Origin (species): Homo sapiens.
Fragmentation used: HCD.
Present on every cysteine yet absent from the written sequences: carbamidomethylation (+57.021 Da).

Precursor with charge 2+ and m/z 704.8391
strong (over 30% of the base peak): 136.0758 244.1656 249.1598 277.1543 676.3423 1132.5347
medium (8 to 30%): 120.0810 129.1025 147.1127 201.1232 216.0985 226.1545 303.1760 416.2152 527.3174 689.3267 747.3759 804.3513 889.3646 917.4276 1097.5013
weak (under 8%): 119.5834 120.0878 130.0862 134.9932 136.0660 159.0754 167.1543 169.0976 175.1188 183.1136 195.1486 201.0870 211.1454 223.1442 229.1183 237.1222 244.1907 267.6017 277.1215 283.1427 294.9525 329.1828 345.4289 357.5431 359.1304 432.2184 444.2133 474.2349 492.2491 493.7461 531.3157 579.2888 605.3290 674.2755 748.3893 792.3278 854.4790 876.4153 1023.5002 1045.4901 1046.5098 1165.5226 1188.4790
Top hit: YLSQLDSWGDPK
ID confidence: 0.99
Formula: C64H93N15O21; Calculated mass: 1407.6670 Da; Precursor mass error: -2.4 ppm; Matched intensity: 68%; Source protein: Homeobox protein Hox-C10 (HOXC10, Q9NYD6); Position in protein: 72-83; Organism: Homo sapiens; Precursor neutral mass: 1407.664 Da
Interpreted peaks:
y1 147.1127
y2 244.1656
y4 416.2152
y6 689.3267
y7 804.3513
y8 917.4276
y9 1045.4901
y10 1132.5347
b2 277.1543
b4 492.2491
b5 605.3290
b10 1165.5226
y1-18 129.1025
y1-17 130.0862
y2-18 226.1545
b4-18 474.2349
a2 249.1598
internal LS-18 183.1136
internal LS 201.1232
internal SQ 216.0985
internal LD 229.1183
internal LSQ 329.1828
immonium Y 136.0758